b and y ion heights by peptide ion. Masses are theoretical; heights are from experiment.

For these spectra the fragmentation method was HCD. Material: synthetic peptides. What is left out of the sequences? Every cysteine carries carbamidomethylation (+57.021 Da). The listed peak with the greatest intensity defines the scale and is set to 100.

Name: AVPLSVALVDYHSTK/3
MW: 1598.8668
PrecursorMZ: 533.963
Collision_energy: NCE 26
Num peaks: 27
147.113 2 y1
171.113 33 b2
236.629 1 y4 2+
248.160 2 y2
268.166 1 b3
318.161 10 y5 2+
335.193 7 y3
375.674 5 y6 2+
381.250 1 b4
425.209 9 y7 2+
468.282 18 b5
472.251 8 y4
481.751 5 y8 2+
517.269 11 y9 2+
566.803 5 y10 2+
610.320 52 y11 2+
635.315 10 y5
666.862 17 y12 2+
715.388 100 y13 2+
750.342 26 y6
764.922 1 y14 2+
849.410 18 y7
962.494 10 y8
1033.531 14 y9
1132.600 3 y10
1219.632 10 y11
1332.716 1 y12

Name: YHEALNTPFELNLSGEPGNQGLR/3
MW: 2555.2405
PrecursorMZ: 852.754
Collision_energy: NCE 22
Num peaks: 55
175.119 4 y1
288.203 1 y2
301.130 5 b2
345.224 7 y3
371.204 54 y7 2+
415.196 1 b7 2+
430.172 2 b3
435.725 2 y8 2+
463.722 1 b8 2+
464.236 1 y9 2+
473.283 3 y4
501.209 4 b4
507.752 4 y10 2+
537.256 1 b9 2+
564.294 6 y11 2+
587.326 2 y5
601.777 12 b10 2+
614.293 6 b5
621.315 4 y12 2+
644.347 4 y6
658.320 13 b11 2+
677.857 3 y13 2+
715.341 30 b12 2+
728.336 6 b6
741.400 100 y7
771.883 42 b13 2+
815.399 18 b14 2+
815.913 9 y15 2+
829.384 15 b7
843.910 4 b15 2+
864.439 8 y16 2+
870.443 11 y8
908.431 27 b16 2+
914.963 1 y17 2+
926.437 1 b8
927.464 34 y9
971.984 1 y18 2+
1014.496 42 y10
1028.526 1 y19 2+
1042.490 1 b19 2+
1073.505 3 b9
1106.519 2 b20 2+
1127.580 7 y11
1128.566 3 y21 2+
1191.572 1 b22 2+
1202.548 6 b10
1241.623 6 y12
1315.632 5 b11
1354.707 1 y13
1429.675 4 b12
1483.750 1 y14
1542.759 2 b13
1630.818 1 y15
1686.812 1 b15
1815.855 3 b16

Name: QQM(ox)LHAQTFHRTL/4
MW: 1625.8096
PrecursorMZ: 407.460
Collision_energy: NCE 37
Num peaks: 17
132.102 2 y1
233.150 2 y2
263.658 26 y4 2+
327.655 1 b5 2+
337.193 6 y5 2+
363.174 2 b6 2+
370.865 18 y9 3+
387.716 2 y6 2+
389.251 44 y3
487.264 10 y8 2+
499.246 11 b12 3+
526.310 100 y4
555.794 12 y9 2+
673.378 35 y5
774.426 30 y6
902.484 12 y7
973.521 17 y8

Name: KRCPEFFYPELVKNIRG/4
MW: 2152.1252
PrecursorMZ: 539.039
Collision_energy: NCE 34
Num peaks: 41
223.121 1 b3 2+
232.140 2 y2
271.647 2 b4 2+
285.203 2 b2
294.185 16 y5 2+
336.168 17 b5 2+
342.542 4 y9 3+
343.719 9 y6 2+
345.224 6 y3
396.896 2 y10 3+
400.261 14 y7 2+
409.199 1 b9 3+
409.703 17 b6 2+
445.234 2 b3
445.919 1 y11 3+
452.213 1 b10 3+
459.267 40 y4
464.782 5 y8 2+
483.237 15 b7 2+
494.942 1 y12 3+
513.309 100 y9 2+
564.768 31 b8 2+
587.362 54 y5
594.840 37 y10 2+
613.295 5 b9 2+
668.375 16 y11 2+
671.329 7 b5
675.684 2 y16 3+
677.816 30 b10 2+
686.431 24 y6
734.358 9 b11 2+
741.909 10 y12 2+
783.892 1 b12 2+
799.515 11 y7
806.430 1 y13 2+
818.398 5 b6
928.557 4 y8
965.466 3 b7
1025.610 12 y9
1128.530 4 b8
1188.674 1 y10

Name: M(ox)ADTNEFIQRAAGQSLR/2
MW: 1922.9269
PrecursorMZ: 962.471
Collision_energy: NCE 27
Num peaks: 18
175.119 18 y1
219.080 2 b2
288.203 2 y2
375.235 2 y3
435.154 1 b4
560.315 4 y5
623.854 14 y11 2+
631.352 5 y6
678.240 2 b6
702.389 6 y7
745.397 6 y13 2+
795.921 100 y14 2+
825.308 2 b7
853.434 9 y15 2+
875.415 2 b16 2+
888.953 7 y16 2+
1222.552 1 b10
1749.823 4 b16

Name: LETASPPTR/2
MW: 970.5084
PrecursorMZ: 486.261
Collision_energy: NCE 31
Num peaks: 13
175.119 5 y1
235.640 11 y4 2+
243.134 37 b2
276.167 1 y2
279.156 3 y5 2+
344.182 6 b3
373.219 9 y3
415.219 1 b4
470.272 50 y4
557.304 45 y5
628.341 29 y6
729.389 100 y7
858.432 12 y8

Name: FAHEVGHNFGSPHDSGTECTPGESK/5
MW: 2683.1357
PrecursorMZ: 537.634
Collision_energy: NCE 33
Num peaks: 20
147.113 12 y1
219.113 5 b2
234.145 23 y2
259.134 31 y5 2+
356.172 9 b3
389.685 10 b7 2+
420.209 27 y4
446.707 20 b8 2+
473.218 4 b13 3+
485.214 10 b4
511.560 7 b14 3+
517.262 100 y5
520.241 12 b9 2+
559.578 9 b16 3+
584.283 8 b5
593.261 17 b17 3+
618.309 12 y6
641.304 9 b6
709.323 6 b13 2+
778.363 7 b7

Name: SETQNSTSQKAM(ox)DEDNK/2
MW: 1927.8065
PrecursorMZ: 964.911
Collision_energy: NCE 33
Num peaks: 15
147.113 28 y1
217.082 83 b2
261.156 100 y2
318.130 18 b3
376.183 26 y3
446.188 13 b4
505.225 30 y4
620.252 25 y5
767.288 20 y6
838.325 33 y7
966.420 17 y8
1162.533 23 b11
1181.510 35 y10
1369.590 24 y12
1483.633 16 y13

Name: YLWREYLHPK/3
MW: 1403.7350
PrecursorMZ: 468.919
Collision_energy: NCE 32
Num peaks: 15
147.113 19 y1
191.116 2 y3 2+
244.166 100 y2
277.155 7 b2
381.224 5 y3
471.761 6 y7 2+
494.309 1 y4
564.801 94 y8 2+
619.335 1 b4
621.343 53 y9 2+
657.372 1 y5
748.378 13 b5
786.414 2 y6
911.441 2 b6
1024.525 4 b7

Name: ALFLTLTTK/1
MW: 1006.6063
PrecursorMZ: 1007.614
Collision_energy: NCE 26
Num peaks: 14
185.128 6 b2
248.160 8 y2
332.197 57 b3
349.208 71 y3
445.281 34 b4
462.292 75 y4
546.329 100 b5
563.340 95 y5
659.413 53 b6
676.424 45 y6
760.460 62 b7
823.492 47 y7
861.508 12 b8
936.576 6 y8

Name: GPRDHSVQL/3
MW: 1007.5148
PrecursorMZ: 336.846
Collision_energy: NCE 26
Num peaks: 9
132.102 46 y1
282.138 17 b5 2+
325.654 100 b6 2+
375.188 94 b7 2+
426.210 5 b4
439.217 68 b8 2+
563.268 16 b5
650.300 22 b6
749.369 36 b7

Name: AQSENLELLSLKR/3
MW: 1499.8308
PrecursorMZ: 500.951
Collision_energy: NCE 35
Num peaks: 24
175.119 39 y1
200.103 48 b2
208.653 1 y3 2+
252.169 6 y4 2+
287.135 5 b3
303.214 13 y2
308.711 10 y5 2+
365.253 11 y6 2+
416.298 17 y3
429.774 9 y7 2+
486.316 15 y8 2+
503.330 100 y4
530.221 2 b5
543.338 20 y9 2+
607.859 7 y10 2+
616.414 93 y5
643.305 1 b6
651.375 31 y11 2+
729.498 100 y6
772.347 1 b7
858.541 95 y7
885.431 1 b8
971.625 27 y8
1085.668 24 y9

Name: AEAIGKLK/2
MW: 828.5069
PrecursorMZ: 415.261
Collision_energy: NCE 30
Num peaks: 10
147.113 68 y1
201.087 70 b2
260.197 21 y2
272.124 26 b3
385.208 6 b4
445.313 52 y4
558.397 32 y5
570.325 9 b6
629.434 100 y6
758.477 6 y7